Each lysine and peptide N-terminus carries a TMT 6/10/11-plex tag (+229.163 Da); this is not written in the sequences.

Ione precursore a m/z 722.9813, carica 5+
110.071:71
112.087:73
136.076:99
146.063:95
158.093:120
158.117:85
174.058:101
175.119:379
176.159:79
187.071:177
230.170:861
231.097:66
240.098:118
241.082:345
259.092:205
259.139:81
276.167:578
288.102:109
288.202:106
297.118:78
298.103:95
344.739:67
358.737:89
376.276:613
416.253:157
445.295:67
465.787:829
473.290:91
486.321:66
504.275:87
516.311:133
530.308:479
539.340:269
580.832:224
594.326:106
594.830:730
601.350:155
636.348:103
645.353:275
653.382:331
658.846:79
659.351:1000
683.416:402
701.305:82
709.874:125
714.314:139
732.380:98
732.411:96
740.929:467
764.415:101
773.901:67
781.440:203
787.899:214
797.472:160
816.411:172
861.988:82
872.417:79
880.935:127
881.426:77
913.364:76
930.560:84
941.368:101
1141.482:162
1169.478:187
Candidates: {"KEVDEEEEQGEEEINKQVQNYK": "99%"}
Formula: C144[13C]16H256N34[15N]4O55; Intensity explained: 57%; Source protein: Cupin type-1 domain-containing protein (KIW84_055587, A0A9D4WZ10); Location: 335-356; Species: Pisum sativum; Observed mass: 3609.870 Da; Residues the ladder does not order: K1-E2, V3-D4, E8-Q9, E12-N15, K16-V18
Fragment matches:
Y immonium 136.076
internal-GE 187.071
cleaved tag 230.170
internal-EE-CO 231.097
internal-EE-H2O 241.082
internal-EE 259.092
b2²⁺ 358.737
y1 376.276
b4²⁺ 465.787
internal-KQ 486.321
b5²⁺ 530.308
y2 539.340
b6²⁺ 594.830
y3 653.382
b7²⁺ 659.351
y7²⁺ 683.416
y4-NH3 764.415
y4 781.440
b9²⁺ 787.899
b10²⁺ 816.411
b11-NH3²⁺ 872.417
b11²⁺ 880.935
b4 930.560

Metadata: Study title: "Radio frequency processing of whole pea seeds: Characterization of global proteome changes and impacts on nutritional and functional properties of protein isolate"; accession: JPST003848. Species of origin: Lathyrus oleraceus subsp. oleraceus. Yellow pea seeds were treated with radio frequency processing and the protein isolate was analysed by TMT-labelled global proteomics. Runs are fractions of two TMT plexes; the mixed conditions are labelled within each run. Conditions of this sample: material: seed protein isolate. The digest was prepared with trypsin. The measurements used Q Exactive as the mass spectrometer and HCD for fragmentation.